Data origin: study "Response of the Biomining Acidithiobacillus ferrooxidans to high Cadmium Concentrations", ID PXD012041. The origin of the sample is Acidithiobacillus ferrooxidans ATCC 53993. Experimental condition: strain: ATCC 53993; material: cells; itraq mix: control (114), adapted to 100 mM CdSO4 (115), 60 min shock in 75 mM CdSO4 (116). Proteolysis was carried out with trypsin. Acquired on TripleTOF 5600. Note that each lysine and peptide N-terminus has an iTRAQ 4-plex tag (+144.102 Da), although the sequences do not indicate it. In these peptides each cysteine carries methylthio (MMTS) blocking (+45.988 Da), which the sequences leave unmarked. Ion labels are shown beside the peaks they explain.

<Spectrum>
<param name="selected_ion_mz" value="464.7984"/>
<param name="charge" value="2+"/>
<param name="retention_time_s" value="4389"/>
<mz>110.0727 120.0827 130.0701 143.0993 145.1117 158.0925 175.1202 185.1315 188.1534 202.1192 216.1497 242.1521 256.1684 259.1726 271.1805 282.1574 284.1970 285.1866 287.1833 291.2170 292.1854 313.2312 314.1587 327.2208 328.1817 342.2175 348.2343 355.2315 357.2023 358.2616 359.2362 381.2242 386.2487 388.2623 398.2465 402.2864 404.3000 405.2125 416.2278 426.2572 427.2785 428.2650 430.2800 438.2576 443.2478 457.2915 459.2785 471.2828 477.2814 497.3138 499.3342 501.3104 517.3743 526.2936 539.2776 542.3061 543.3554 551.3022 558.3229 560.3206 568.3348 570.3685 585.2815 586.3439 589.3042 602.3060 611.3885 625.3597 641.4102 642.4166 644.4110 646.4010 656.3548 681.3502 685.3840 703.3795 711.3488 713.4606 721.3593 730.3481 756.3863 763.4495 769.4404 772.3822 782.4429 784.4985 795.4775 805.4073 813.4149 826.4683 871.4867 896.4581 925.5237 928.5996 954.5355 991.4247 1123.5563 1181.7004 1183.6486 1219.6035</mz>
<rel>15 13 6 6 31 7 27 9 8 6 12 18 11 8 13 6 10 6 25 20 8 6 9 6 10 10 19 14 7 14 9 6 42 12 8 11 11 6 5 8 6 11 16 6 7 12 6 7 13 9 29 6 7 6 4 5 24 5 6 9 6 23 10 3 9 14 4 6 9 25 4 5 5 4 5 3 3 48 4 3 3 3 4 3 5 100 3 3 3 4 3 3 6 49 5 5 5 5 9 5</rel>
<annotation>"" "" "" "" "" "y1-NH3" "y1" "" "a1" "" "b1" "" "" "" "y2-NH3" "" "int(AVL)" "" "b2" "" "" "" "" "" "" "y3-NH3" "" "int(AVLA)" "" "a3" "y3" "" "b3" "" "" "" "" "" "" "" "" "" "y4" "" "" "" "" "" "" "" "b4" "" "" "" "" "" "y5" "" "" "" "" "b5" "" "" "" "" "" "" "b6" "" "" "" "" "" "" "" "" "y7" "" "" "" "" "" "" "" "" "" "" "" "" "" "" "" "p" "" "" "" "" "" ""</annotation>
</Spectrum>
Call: AAVLAALR (prob. 0.99)
Molecular formula: C39[13C]3H77N12[15N]O10
Explained intensity: 36%
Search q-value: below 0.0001
Organism: Acidithiobacillus ferrooxidans
Order taken from the database: none